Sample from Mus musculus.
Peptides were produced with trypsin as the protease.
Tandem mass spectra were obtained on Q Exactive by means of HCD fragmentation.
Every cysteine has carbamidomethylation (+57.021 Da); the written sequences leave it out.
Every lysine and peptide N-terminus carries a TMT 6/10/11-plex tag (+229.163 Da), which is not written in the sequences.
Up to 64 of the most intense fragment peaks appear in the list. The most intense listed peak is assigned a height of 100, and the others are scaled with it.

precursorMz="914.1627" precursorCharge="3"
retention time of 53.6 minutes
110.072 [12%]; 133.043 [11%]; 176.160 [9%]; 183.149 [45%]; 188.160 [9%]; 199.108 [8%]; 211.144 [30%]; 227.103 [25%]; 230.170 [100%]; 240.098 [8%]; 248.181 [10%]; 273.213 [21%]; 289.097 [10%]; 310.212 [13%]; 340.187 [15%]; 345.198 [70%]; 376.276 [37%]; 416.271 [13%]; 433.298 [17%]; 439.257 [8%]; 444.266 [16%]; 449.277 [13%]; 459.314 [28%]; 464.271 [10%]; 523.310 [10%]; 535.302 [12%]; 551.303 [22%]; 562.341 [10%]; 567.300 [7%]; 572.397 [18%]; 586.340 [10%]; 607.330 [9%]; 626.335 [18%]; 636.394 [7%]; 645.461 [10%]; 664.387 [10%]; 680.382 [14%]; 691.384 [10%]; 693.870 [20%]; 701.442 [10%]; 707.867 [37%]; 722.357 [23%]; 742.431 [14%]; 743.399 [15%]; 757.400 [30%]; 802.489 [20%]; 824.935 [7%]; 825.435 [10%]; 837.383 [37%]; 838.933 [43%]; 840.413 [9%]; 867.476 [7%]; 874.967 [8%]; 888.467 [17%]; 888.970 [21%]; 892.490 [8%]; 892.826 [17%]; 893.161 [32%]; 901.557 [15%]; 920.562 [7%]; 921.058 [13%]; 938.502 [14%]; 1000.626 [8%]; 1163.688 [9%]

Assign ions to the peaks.
376.276 -> y1 +K; 523.310 -> y2 +M(ox); 636.394 -> y3 +L; 345.198 -> b1 +D; 444.266 -> b2 +V; 607.330 -> b3 +Y; 722.357 -> b4 +D; 837.383 -> b5 +D; 626.335 -> b7++ +GK; 707.867 -> b8++ +Y; 757.400 -> b9++ +V; 838.933 -> b10++ +Y; 888.467 -> b11++ +V; 459.314 -> y2-CH4SO; 572.397 -> y3-CH4SO; 701.442 -> y4-CH4SO; 802.489 -> y5-CH4SO; 901.557 -> y6-CH4SO; 1000.626 -> y7-CH4SO; 1163.688 -> y8-CH4SO; 416.271 -> a2; 892.826 -> parent-CH4SO+++; 230.170 -> whole tag; 888.970 -> b11++ isotope; 893.161 -> parent-CH4SO+++ isotope

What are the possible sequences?
DVYDDGKYVYVVTELM(ox)K
Reliability: 99%

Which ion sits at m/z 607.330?
Ion: b3. m/z: 607.330. Corresponds to the first 3 residues (DVY), charge 1+.

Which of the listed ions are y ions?
y1, y2 and y3.